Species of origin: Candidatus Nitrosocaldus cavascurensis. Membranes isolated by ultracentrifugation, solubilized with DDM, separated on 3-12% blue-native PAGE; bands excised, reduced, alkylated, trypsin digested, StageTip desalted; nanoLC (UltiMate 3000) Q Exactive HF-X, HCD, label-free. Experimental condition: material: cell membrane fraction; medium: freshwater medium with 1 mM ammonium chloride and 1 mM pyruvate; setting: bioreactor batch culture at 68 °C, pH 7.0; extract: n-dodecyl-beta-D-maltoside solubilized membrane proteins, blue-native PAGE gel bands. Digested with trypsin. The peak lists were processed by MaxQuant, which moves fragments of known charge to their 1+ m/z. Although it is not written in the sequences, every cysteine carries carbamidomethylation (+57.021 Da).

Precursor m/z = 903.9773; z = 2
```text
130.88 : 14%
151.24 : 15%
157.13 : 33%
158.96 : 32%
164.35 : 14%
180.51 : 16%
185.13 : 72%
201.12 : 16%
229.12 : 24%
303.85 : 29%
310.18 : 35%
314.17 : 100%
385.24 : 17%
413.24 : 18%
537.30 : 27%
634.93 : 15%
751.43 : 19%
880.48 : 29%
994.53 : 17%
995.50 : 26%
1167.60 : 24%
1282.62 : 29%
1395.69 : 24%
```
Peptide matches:
* AIEVLDTANETINIYK [very strong, 99%]
Chemical formula: C80H131N19O28 | Calculated mass: 1805.9411 Da | Explained intensity: 61% | Bond coverage: 7 of 15 | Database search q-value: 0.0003 | Protein: Putative CorA-like transport protein (NCAV_1238, A0A2K5ARZ6) | Observed mass: 1805.940 Da
Peaks accounted for: [(157.13, "a2"), (185.13, "b2"), (201.12, "int. EV-CO"), (229.12, "int. EV"), (310.18, "y2"), (314.17, "b3"), (385.24, "a4"), (413.24, "b4"), (537.30, "y4"), (751.43, "y6"), (880.48, "y7")]